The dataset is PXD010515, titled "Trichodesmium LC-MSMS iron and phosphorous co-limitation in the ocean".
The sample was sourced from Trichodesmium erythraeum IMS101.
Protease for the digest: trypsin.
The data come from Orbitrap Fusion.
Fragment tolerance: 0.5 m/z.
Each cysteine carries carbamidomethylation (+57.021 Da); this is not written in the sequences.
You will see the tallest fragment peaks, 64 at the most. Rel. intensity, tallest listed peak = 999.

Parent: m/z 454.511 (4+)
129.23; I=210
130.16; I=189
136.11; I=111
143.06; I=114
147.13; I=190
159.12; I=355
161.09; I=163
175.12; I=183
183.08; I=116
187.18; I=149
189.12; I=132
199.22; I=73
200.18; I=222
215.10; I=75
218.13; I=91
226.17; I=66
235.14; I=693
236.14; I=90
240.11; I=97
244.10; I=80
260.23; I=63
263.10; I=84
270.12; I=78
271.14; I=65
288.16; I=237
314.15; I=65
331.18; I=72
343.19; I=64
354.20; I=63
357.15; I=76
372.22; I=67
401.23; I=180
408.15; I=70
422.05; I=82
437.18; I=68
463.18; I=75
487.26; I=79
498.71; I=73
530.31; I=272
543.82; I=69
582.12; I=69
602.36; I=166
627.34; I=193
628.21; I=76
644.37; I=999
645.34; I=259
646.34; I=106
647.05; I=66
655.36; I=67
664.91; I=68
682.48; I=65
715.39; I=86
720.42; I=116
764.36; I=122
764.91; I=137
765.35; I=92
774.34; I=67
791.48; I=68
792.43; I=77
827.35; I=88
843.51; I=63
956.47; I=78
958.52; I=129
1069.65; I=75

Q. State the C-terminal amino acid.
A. Residue: lysine (K).

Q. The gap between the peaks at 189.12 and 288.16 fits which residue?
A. The peaks are 99.04 apart, matching valine (V) with residue mass 99.07.

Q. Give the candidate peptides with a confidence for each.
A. TSVAQLEKDKIDNLLK
Assignment confidence: 99%

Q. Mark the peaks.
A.
| m/z | ion |
|---|---|
| 147.13 | y1 |
| 161.09 | a2 |
| 187.18 | y3++ |
| 189.12 | b2 |
| 235.14 | b5-H2O++ or y4-H2O++ |
| 260.23 | y2 |
| 270.12 | b3-H2O |
| 288.16 | b3 |
| 331.18 | a4 |
| 543.82 | y9++ |
| 602.36 | y5 |
| 715.39 | y6 |
| 764.91 | y13++ |
| 843.51 | y7 |
| 958.52 | y8 |
| 1069.65 | y9-NH3 |